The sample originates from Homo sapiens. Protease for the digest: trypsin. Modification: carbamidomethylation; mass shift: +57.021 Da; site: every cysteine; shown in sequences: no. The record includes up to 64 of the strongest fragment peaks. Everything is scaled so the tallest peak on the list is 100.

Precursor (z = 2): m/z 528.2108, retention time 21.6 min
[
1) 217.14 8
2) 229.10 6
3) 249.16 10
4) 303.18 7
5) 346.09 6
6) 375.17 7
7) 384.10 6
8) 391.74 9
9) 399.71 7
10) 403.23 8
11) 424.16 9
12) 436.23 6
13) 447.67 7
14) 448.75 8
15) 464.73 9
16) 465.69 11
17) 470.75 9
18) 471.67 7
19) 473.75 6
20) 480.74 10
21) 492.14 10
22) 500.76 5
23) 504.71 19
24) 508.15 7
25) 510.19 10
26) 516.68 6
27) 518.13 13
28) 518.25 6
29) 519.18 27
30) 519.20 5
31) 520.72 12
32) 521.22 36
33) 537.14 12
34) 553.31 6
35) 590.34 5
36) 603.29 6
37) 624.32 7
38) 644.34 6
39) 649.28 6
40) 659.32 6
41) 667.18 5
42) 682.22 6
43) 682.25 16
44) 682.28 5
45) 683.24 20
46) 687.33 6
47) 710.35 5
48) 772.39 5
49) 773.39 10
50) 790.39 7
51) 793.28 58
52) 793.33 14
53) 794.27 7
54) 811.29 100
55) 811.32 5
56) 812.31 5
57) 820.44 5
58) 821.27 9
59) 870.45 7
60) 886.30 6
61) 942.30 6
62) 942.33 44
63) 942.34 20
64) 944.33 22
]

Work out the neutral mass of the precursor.
It is 1054.407 Da, since (m/z − 1.00728) × 2 gives that value.

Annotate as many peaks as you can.
* 811.29 = y5
* 793.28 = y5-H2O
* 942.33 = y6
* 519.18 = y3
* 682.25 = y4
* 424.16 = int(MEY)
* 217.14 = a2
* 471.67 = y6(2+)
* 794.27 = y5-NH3
* 519.20 = parent-H2O(2+)
* 667.18 = int(MEYY(ph))

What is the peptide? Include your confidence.
IMEYY(ph)EK
Estimated confidence: 98%

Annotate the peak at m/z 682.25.
m/z 682.25, ion y4, the last 4 residues (YYEK), charge 1+.

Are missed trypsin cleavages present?
Missed sites: 0.

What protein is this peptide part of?
V-type proton ATPase subunit E 1 (ATP6V1E1, P36543), residues 53 to 59; the same sequence is also encoded elsewhere (other genes: 1).